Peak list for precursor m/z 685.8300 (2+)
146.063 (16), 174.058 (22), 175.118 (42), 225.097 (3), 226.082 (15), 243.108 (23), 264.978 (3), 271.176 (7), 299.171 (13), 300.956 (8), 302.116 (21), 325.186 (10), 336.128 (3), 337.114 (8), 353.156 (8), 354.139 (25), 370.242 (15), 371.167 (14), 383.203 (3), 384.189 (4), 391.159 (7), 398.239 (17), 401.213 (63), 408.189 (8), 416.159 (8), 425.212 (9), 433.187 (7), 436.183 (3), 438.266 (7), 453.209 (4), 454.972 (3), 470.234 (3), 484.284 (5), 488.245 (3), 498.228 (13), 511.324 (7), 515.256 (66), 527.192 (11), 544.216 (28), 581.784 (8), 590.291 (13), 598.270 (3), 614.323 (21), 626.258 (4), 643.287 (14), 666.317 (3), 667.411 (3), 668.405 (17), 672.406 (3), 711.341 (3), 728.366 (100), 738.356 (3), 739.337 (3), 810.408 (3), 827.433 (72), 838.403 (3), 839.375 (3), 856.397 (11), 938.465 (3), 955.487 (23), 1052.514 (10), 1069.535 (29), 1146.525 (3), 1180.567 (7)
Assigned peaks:
175.118: y1+
401.213: y3+
515.256: y4+
614.323: y5+
728.366: y6+
827.433: y7+
955.487: y8+
1069.535: y9+
174.058: b1+
302.116: b2+
416.159: b3+
544.216: b4+
643.287: b5+
856.397: b7+
383.203: y3-H2O+
384.189: y3-NH3+
498.228: y4-NH3+
711.341: y6-NH3+
810.408: y7-NH3+
938.465: y8-NH3+
1052.514: y9-NH3+
1180.567: y10-NH3+
590.291: y10-H2O++
527.192: b4-NH3+
626.258: b5-NH3+
839.375: b7-NH3+
146.063: a1+
243.108: int. QN
371.167: int. QNQ
425.212: int. NVNP
470.234: int. QNQV
First choice: [Acetyl]-MQNQVNVNPER (0.90)
Modifications: acetylation on the N-terminus; Elemental formula: C55H91N19O20S; Precursor mass error: +3.4 ppm; Share of listed intensity explained: 74%; From protein: GA-binding protein subunit beta-2 (GABPB2, Q8TAK5); Precursor neutral mass: 1369.645 Da; Residues whose order the peaks leave open: P9-E10

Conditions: Species of origin: Homo sapiens. Peptide fragmentation: HCD.